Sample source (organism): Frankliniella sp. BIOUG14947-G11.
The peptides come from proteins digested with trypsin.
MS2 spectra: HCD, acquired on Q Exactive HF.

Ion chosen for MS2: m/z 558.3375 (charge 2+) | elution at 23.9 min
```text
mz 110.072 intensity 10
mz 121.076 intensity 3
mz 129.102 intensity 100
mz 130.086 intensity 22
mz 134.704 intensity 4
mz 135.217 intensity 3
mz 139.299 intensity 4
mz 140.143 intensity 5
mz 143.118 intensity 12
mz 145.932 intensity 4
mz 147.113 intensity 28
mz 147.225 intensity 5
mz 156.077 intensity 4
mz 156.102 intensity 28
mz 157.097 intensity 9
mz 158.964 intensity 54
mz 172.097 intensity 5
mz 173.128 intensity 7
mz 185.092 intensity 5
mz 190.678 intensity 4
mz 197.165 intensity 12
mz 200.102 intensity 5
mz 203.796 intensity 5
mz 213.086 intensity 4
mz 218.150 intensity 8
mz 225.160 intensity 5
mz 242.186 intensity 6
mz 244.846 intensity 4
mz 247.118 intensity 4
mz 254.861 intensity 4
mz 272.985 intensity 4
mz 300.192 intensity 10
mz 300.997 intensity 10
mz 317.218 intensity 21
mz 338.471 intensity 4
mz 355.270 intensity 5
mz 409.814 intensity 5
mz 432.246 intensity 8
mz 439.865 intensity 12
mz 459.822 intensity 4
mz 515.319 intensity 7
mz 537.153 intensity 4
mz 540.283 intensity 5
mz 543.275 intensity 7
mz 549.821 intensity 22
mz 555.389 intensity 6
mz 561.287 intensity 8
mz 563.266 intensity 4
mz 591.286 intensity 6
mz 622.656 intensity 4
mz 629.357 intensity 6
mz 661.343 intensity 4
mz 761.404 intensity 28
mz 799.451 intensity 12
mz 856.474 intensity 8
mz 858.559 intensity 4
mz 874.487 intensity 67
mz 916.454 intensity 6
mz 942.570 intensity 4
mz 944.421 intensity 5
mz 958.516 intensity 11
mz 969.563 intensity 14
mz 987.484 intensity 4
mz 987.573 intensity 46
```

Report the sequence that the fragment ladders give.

Neutral precursor mass: 1114.660 Da, from m/z 558.3375 at charge 2+.

Beginning at water plus a proton (19.018), read the y ions from the C-terminus:
y1 147.113: +128.095 = K
y3 317.218: +170.105 = a gap that may be A + V, or G + L/I (this step gives no order)
y4 432.246: +115.028 = D
y5 561.287: +129.041 = E
y(n) 761.404: +200.117 = a gap that may be L/I + S, or T + V (this step gives no order)
y(n) 874.487: +113.083 = L/I
y(n) 987.573: +113.086 = L/I
Remainder from the last y ion to MH+: 128.09 = K

b ladder (N-terminus first), start = proton (1.007):
b2 242.186: +241.179 = a gap that may be K + L/I (this step gives no order)
b3 355.270: +113.084 = L/I
b(n) 555.389: +200.119 = a gap that may be L/I + S, or T + V (this step gives no order)
b(n) 799.451: +244.062 = a gap that may be D + E (this step gives no order)
b(n) 856.474: +57.023 = G
b(n) 969.563: +113.089 = L/I
From: last b ion; to: whole peptide (MH+ - H2O); difference: 128.09 = K

So far the sequence reads KLL[gap 200.119]EDGLK, with masses in place of the unread parts. Each L may be isoleucine.

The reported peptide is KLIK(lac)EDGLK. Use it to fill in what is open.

200.119: K(lac), 200.116 by calculation
Its calculated mass is 1114.660 Da, and the precursor gives 1114.660.

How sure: 0.90
Labelled peaks:
y1-H2O: 129.102
y1-NH3: 130.086
y1: 147.113
b2-NH3: 225.160
b2: 242.186
y3-NH3: 300.192
y3: 317.218
b3: 355.270
y4: 432.246
y5-H2O: 543.275
p-NH3++: 549.821
b4: 555.389
y5: 561.287
y6: 761.404
b6: 799.451
b7: 856.474
y7: 874.487
b8: 969.563
y8: 987.573